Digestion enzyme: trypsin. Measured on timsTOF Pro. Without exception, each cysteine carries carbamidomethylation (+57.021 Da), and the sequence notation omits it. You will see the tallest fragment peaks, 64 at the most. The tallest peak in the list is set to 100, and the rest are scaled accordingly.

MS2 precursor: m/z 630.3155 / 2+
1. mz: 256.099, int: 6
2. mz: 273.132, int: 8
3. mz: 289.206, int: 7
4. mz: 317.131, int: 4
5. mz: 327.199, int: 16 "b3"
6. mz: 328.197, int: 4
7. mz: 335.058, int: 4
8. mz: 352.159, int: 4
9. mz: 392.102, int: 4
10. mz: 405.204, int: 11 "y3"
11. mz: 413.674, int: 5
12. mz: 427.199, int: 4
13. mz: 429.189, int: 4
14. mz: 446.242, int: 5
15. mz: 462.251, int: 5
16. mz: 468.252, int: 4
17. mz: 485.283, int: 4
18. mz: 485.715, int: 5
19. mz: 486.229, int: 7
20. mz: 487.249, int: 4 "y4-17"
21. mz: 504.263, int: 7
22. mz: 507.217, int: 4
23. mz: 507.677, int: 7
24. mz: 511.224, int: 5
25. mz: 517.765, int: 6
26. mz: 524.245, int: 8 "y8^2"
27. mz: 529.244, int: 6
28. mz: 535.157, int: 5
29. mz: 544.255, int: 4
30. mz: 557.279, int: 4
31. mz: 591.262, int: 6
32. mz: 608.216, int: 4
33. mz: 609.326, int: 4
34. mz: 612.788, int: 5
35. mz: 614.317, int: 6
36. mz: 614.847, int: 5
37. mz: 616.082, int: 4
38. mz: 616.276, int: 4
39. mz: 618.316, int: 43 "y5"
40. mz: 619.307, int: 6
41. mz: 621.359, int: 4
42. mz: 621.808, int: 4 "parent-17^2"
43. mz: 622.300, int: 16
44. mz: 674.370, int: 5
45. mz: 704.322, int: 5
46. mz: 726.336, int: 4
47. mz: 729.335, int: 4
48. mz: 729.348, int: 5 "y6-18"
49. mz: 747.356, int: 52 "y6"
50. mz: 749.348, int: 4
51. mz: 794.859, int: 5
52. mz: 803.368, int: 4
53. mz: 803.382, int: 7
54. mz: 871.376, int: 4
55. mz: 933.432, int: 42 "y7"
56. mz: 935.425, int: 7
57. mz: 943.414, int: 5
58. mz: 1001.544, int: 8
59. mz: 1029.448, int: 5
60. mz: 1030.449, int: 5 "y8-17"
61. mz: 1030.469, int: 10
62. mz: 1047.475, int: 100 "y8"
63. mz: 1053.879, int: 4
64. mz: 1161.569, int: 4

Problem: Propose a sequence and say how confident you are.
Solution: VINWENVTER - almost certain, 99%

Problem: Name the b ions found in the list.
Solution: b3.

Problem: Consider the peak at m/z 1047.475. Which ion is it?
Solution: The signal at m/z 1047.475 is annotated y8: the last 8 residues (NWENVTER), charge 1+.

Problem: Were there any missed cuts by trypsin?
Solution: Zero.

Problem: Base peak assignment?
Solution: m/z 1047.475 is due to y8, that is, the last 8 residues (NWENVTER), charge 1+.